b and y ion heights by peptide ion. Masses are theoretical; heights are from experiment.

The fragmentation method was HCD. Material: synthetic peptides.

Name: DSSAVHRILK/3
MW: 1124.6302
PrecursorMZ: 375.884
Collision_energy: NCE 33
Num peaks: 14
147.113 730 y1
203.066 121 b2
260.197 158 y2
265.195 46 y4++
333.724 798 y5++
373.281 71 y3
383.258 374 y6++
418.777 239 y7++
462.293 278 y8++
505.809 80 y9++
529.382 355 y4
666.441 999 y5
765.509 315 y6
836.547 150 y7

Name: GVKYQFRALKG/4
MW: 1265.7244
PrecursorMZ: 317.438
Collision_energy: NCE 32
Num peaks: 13
157.097 321 b2
159.113 184 y3++
204.134 749 y2
272.682 160 y5++
317.218 516 y3
346.216 376 y6++
388.255 176 y4
410.245 203 y7++
448.255 155 b4
491.777 617 y8++
691.425 999 y6
819.484 642 y7
982.547 230 y8

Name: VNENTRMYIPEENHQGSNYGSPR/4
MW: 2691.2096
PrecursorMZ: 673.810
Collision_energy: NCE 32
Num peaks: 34
175.119 31 y1
214.119 111 b2
272.172 58 y2
343.161 17 b3
357.680 42 b6++
359.204 30 y3
416.225 115 y4
423.200 32 b7++
483.225 15 y9++
504.732 42 b8++
524.566 197 y14+++
551.755 94 y10++
561.274 11 b9++
576.598 12 b14+++
608.776 59 y11++
673.298 76 y12++
693.331 65 y6
714.353 101 b6
737.819 66 y13++
746.012 19 y19+++
778.678 26 b20+++
780.363 50 y7
784.026 70 y20+++
786.345 999 y14++
827.040 201 y21+++
837.385 315 y8
842.887 54 y15++
845.393 108 b7
865.054 304 y22+++
965.444 170 y9
1008.457 216 b8
1102.502 57 y10
1121.541 100 b9
1216.545 18 y11

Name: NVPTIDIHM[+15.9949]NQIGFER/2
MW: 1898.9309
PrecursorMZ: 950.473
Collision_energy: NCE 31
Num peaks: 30
175.119 123 y1
214.119 190 b2
304.162 46 y2
311.171 41 b3
412.219 23 b4
451.230 27 y3
508.251 248 y4
525.303 11 b5
574.269 94 y9++
621.336 99 y5
630.811 96 y10++
640.309 11 b11++
640.330 11 b6
688.325 67 y11++
744.867 79 y12++
749.394 45 y6
753.414 26 b7
795.391 45 y13++
843.917 999 y14++
863.437 165 y7
890.473 33 b8
893.451 29 y15++
1010.472 136 y8
1147.531 218 y9
1260.615 86 y10
1279.610 11 b11
1375.642 129 y11
1488.726 23 y12
1589.774 20 y13
1686.827 81 y14

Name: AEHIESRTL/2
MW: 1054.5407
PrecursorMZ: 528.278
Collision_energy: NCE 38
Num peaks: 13
132.102 105 y1
201.087 299 b2
233.150 40 y2
338.146 457 b3
389.251 26 y3
428.238 382 y7++
451.230 51 b4
476.283 418 y4
492.759 29 y8++
580.273 19 b5
605.325 968 y5
718.409 999 y6
855.468 192 y7

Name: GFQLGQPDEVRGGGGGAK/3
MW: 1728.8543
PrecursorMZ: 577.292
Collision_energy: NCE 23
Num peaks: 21
147.113 3 y1
205.097 68 b2
275.171 3 y3
333.156 228 b3
379.717 12 y9++
444.238 10 y10++
446.236 68 y6
446.240 68 b4
501.752 6 y11++
503.257 196 y7
503.261 196 b5
550.278 437 y12++
614.307 102 y13++
614.309 102 b11++
631.320 32 b6
642.818 999 y14++
642.820 999 b12++
699.360 585 y15++
763.390 156 y16++
792.382 3 b17++
1099.549 17 y12

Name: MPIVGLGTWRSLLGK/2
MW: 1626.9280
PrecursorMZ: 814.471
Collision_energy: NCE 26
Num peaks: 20
147.113 210 y1
204.134 413 y2
229.101 105 b2
317.218 190 y3
342.185 711 b3
441.253 367 b4
498.274 96 b5
517.334 58 y5
611.359 366 b6
643.883 236 y12++
700.425 245 y13++
712.908 185 b13++
748.951 772 y14++
960.562 230 y8
1017.584 629 y9
1130.668 269 y10
1187.690 999 y11
1286.758 415 y12
1311.724 237 b12
1424.808 276 b13

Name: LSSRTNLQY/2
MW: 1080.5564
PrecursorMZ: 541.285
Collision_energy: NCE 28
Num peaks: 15
182.081 565 y1
201.123 180 b2
310.140 159 y2
330.177 105 b6++
386.719 205 b7++
423.224 15 y3
444.257 52 b4
450.749 383 b8++
545.304 34 b5
659.347 532 b6
772.431 999 b7
794.416 25 y6
881.448 206 y7
900.490 620 b8
968.480 216 y8

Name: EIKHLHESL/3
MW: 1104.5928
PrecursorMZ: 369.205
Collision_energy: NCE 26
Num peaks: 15
110.071 364 Imm-H
132.102 999 y1
219.134 361 y2
243.134 49 b2
368.193 26 y6++
379.719 143 b6++
432.240 113 y7++
444.240 261 b7++
485.235 67 y4
487.756 641 b8++
508.288 29 b4
598.320 46 y5
621.372 36 b5
735.378 30 y6
758.431 28 b6

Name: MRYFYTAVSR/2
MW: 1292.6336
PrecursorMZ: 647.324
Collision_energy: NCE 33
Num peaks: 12
175.119 658 y1
262.151 97 y2
288.149 285 b2
432.257 111 y4
533.304 167 y5
581.804 250 y9++
696.367 395 y6
843.436 399 y7
933.429 409 b7
1006.499 999 y8
1032.497 326 b8
1119.529 142 b9